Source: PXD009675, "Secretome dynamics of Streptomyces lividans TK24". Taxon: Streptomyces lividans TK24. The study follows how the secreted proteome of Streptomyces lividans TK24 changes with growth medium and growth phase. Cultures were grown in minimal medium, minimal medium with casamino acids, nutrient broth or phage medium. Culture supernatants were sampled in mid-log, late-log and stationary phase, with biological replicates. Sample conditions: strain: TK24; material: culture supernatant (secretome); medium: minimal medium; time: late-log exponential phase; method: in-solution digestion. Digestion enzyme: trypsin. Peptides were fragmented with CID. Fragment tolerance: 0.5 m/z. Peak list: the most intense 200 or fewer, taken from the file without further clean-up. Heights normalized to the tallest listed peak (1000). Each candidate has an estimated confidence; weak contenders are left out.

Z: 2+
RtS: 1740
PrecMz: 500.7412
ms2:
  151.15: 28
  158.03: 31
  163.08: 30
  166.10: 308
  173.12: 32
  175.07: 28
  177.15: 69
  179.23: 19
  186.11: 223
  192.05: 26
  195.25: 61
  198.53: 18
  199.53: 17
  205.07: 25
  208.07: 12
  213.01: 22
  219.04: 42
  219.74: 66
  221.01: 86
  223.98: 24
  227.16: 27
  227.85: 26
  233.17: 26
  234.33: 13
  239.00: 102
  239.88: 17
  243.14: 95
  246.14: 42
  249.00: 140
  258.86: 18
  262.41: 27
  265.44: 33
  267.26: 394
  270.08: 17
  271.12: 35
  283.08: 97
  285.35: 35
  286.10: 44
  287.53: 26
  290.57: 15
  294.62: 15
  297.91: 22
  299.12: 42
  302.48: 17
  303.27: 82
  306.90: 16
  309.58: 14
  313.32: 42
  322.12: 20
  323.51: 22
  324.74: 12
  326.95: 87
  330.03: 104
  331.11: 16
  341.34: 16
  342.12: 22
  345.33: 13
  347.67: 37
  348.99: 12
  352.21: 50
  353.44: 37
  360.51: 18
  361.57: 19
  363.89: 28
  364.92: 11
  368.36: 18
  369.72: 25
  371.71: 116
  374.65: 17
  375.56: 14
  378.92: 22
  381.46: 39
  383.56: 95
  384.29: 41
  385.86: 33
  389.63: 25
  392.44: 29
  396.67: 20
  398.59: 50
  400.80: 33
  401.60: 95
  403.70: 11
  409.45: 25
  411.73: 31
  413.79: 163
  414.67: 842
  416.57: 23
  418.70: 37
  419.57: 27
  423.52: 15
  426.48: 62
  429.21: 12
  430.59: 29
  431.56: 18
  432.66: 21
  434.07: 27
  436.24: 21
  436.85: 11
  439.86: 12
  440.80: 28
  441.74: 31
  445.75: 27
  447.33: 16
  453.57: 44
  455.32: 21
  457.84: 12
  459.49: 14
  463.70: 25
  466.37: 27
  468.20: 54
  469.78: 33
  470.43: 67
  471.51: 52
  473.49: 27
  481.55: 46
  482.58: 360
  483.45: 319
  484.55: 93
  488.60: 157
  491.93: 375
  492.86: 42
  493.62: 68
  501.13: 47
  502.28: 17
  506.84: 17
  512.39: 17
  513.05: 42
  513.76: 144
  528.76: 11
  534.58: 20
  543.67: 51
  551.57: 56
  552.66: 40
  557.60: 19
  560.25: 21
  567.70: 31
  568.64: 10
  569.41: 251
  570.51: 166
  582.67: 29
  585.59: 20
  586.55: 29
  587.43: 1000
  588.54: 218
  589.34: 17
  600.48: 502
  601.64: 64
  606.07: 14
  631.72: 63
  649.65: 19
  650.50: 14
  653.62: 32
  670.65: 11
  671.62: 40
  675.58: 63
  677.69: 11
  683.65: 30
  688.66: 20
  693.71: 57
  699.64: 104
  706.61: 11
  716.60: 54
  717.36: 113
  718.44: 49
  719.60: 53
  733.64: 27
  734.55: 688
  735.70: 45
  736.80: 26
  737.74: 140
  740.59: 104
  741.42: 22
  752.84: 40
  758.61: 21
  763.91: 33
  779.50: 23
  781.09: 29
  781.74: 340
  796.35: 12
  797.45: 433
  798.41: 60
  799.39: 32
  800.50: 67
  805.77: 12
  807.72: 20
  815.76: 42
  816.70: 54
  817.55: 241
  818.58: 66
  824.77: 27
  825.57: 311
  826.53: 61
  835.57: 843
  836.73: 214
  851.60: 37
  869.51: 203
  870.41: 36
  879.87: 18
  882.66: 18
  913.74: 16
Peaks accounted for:
166.10: y1
267.26: y2
600.48: y5
186.11: b2
243.14: b3
488.60: b6
587.43: b7
734.55: b8
835.57: b9
740.59: y7-H2O
313.32: b4-NH3
569.41: b7-H2O
717.36: b8-NH3
817.55: b9-H2O
491.93: parent-H2O 2+
588.54: b7 13C
601.64: y5 13C
718.44: b8-NH3 13C
735.70: b8 13C
741.42: y7-H2O 13C
836.73: b9 13C
Best candidate: NAGSASVFTF 99%
Chemical formula: C45H65N11O15
Theoretical neutral mass: 999.4662 Da
Precursor error: +1.7 ppm
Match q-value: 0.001
Observed mass: 999.468 Da
Order taken from the database: N1-A2, S4-A5